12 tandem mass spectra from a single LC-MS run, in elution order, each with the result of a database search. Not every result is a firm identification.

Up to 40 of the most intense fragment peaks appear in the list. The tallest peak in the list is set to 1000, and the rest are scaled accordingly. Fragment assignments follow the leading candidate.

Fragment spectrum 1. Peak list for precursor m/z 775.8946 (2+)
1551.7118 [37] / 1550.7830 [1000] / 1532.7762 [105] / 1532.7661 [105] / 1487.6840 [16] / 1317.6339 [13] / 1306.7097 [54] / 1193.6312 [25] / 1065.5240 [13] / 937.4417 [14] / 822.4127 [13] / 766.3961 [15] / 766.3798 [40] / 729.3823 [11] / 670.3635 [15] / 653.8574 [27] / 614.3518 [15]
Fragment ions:
614.3518  b5
653.8574  y11(2+)
729.3823  b6
822.4127  y7
937.4417  y8
1065.5240  y9
1193.6312  y10
1306.7097  y11
1550.7830  prec
Hits:
1. EDLKKDNTNQFAK [90%]

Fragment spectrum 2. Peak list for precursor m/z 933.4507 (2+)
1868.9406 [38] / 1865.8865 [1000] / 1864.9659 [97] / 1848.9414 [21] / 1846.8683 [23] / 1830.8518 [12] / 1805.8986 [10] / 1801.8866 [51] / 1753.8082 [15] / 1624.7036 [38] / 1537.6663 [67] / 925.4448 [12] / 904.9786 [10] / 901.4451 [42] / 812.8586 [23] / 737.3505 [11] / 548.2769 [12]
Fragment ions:
548.2769  y5
812.8586  y16(2+)
901.4451  prec-CH4SO(2+)
1537.6663  y15
1624.7036  y16
1865.8865  prec
Hits:
1. LKSPATM(ox)GADC(cam)AVGTSQR [60%]

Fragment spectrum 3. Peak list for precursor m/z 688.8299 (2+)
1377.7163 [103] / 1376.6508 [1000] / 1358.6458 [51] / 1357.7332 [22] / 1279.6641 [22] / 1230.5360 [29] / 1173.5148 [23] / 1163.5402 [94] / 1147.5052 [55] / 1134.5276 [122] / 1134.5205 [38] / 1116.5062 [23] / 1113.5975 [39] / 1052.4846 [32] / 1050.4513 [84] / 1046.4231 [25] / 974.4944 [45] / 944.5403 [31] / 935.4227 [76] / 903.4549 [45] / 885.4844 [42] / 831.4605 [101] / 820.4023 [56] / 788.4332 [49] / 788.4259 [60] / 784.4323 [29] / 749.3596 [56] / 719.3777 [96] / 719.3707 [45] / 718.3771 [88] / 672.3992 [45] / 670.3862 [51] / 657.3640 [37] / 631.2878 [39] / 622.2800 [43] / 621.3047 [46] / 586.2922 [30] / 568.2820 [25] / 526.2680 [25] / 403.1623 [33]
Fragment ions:
621.3047  y5
749.3596  y6
820.4023  y7
935.4227  y8
1050.4513  y9
1163.5402  y10
1230.5360  b11
1376.6508  prec
Hits:
1. VNLDDAQNC(cam)VTK [90%]

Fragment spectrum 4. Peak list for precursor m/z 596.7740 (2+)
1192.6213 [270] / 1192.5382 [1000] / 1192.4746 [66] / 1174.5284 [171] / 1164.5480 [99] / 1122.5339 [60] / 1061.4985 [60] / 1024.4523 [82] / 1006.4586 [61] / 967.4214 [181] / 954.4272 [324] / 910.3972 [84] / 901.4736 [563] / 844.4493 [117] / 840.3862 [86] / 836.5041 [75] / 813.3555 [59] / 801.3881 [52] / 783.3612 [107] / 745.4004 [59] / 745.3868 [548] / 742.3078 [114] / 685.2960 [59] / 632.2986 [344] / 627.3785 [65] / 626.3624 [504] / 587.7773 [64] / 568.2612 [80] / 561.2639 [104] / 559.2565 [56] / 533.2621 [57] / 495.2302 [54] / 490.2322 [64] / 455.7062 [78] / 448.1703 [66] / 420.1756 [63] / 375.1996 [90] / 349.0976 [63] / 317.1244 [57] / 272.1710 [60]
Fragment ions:
349.0976  b3
375.1996  y3
420.1756  a4
448.1703  b4
490.2322  y4
561.2639  y5
587.7773  prec-H2O(2+)
632.2986  b6
745.3868  y7
844.4493  y8
901.4736  y9
1061.4985  y10
Hits:
1. MC(cam)GVIAADEAR [99%]

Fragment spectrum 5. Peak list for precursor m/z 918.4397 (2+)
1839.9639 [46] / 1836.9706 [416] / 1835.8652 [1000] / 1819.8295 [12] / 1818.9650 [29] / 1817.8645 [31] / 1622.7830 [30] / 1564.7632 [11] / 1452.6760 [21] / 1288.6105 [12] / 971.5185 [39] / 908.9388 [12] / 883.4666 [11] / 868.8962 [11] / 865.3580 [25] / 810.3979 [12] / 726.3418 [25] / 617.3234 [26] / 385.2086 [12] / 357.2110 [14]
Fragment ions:
357.2110  a4
385.2086  b4
617.3234  y6
726.3418  y13(2+)
865.3580  b8
868.8962  y16(2+)
971.5185  y9
1288.6105  y12
1564.7632  y14
1835.8652  prec
Hits:
1. VDGIYDSDPEKNADAVK [90%]

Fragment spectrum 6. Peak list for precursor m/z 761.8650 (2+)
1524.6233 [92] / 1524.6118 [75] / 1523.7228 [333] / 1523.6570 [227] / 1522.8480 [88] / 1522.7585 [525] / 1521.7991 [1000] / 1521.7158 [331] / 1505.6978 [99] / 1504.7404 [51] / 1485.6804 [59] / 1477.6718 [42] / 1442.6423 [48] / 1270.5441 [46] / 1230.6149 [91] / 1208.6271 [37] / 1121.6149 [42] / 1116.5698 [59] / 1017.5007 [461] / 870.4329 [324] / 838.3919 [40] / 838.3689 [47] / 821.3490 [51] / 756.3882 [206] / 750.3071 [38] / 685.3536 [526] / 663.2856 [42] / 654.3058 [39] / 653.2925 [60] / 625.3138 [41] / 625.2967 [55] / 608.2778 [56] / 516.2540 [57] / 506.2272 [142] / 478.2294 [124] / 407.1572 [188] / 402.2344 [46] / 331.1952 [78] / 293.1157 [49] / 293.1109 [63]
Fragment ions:
293.1109  b2
331.1952  y3
402.2344  y4
407.1572  b3
478.2294  a4
506.2272  b4
625.2967  a5
653.2925  b5
685.3536  y7
750.3071  b6-NH3
756.3882  y8
821.3490  b7-NH3
838.3689  b7
870.4329  y9
1017.5007  y10
1116.5698  y11
1230.6149  y12
Hits:
1. YENVFNAPADAPSK [99%]

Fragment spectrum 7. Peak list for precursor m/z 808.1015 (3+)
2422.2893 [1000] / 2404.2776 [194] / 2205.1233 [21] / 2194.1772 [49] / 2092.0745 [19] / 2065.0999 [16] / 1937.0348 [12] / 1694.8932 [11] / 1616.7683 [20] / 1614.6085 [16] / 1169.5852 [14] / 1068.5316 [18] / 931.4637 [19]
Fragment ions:
931.4637  y9
1068.5316  y10
1169.5852  y11
1694.8932  y16
1937.0348  y18
2092.0745  b19
2194.1772  y20
2205.1233  b20
2422.2893  prec
Hits:
1. EVKEELGKNILTHEDVDAAIAK [90%]

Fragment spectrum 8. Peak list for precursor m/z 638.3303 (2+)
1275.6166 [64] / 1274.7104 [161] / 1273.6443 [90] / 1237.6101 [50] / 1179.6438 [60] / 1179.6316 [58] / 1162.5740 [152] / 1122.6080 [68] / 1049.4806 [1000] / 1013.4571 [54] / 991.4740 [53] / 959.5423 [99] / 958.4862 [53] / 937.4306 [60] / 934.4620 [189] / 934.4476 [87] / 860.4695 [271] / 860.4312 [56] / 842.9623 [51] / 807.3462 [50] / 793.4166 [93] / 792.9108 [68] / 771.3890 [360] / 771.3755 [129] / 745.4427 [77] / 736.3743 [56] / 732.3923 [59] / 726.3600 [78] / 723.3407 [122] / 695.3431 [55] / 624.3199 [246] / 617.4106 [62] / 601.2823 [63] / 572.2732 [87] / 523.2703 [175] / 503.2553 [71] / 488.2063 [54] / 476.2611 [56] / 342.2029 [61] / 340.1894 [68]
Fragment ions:
342.2029  b3
523.2703  y5
624.3199  y6
771.3890  y7
934.4476  y8
1049.4806  y9
1162.5740  y10
Hits:
1. IIDYFTSSTTK [99%]
Probable co-eluting peptide: TKPLEYGYVDEKDILK [z=3] - b6 732.3923, y6 745.4427, y7 860.4695, y8 959.5423, y9 1122.6080, y10 1179.6316

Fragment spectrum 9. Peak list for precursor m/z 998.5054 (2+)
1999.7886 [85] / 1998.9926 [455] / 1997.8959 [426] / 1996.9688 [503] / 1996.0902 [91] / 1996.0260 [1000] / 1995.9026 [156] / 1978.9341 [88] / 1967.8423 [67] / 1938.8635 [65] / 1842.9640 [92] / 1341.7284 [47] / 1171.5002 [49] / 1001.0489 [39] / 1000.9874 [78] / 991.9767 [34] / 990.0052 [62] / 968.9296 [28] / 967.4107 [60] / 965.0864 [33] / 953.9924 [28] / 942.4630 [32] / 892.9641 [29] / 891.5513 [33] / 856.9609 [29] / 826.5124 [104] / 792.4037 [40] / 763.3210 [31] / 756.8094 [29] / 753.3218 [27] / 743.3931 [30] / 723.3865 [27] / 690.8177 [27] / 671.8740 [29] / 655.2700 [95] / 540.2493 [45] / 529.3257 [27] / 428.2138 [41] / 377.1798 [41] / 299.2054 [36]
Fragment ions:
377.1798  b3
529.3257  y5
540.2493  b4
655.2700  b5
826.5124  y8
990.0052  prec-NH3(2+)
1341.7284  y13
Hits:
1. TQFYDPTSTEPVTPIATK [90%]

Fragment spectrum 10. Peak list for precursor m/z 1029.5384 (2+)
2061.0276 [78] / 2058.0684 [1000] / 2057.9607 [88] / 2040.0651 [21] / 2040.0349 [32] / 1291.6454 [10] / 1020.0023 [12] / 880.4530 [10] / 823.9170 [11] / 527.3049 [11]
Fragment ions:
823.9170  y14(2+)
880.4530  y15(2+)
1291.6454  y11
2058.0684  prec
Hits:
1. NAIINIQSMKDNVELAER [60%]

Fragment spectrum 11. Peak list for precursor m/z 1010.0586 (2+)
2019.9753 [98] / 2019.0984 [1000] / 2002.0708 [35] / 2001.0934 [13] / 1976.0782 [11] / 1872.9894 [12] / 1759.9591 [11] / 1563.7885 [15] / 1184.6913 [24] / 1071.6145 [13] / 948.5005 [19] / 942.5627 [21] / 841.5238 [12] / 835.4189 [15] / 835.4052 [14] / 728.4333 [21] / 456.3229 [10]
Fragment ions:
456.3229  y4
728.4333  y7
835.4189  b7
841.5238  y8
942.5627  y9
948.5005  b8
1071.6145  y10
1184.6913  y11
1563.7885  b14
1759.9591  y16
1872.9894  b17
2019.0984  prec
Hits:
1. MKYANNILETIGNTPLVK [90%]

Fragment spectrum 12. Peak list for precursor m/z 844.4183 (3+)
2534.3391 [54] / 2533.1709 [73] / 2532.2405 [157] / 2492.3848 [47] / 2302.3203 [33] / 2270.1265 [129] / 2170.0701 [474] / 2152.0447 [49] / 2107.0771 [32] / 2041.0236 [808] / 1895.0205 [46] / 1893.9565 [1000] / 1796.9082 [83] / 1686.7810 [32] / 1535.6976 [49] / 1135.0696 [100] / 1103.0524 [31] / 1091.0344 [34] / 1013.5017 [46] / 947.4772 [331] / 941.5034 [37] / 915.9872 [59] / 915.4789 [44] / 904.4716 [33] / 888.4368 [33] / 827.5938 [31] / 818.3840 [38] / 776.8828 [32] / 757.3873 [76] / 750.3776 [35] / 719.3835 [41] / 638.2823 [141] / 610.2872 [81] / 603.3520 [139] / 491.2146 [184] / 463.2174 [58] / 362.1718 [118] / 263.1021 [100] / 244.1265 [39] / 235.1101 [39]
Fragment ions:
235.1101  a2
263.1021  b2
362.1718  b3
463.2174  a4
491.2146  b4
603.3520  y5
610.2872  a5
638.2823  b5
915.4789  y16-CH4SO(2+)
915.9872  y16-CH4SO(2+) 13C
947.4772  y16(2+)
1135.0696  y19(2+)
1796.9082  y15
1893.9565  y16
2041.0236  y17
2152.0447  y18-H2O
2170.0701  y18
Hits:
1. DFVEFPSQINEHWALDPM(ox)VLK [90%]

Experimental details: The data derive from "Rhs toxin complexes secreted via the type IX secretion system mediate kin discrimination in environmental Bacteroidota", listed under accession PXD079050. Organism(s): Chryseobacterium nematophagum. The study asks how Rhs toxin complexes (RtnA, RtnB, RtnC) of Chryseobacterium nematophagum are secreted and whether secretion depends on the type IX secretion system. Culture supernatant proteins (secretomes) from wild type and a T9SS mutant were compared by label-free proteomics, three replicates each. Experimental condition: material: culture supernatant (secreted proteins); time: overnight culture; extract: TCA precipitation. Digestion protease: trypsin. Instrument | timsTOF HT.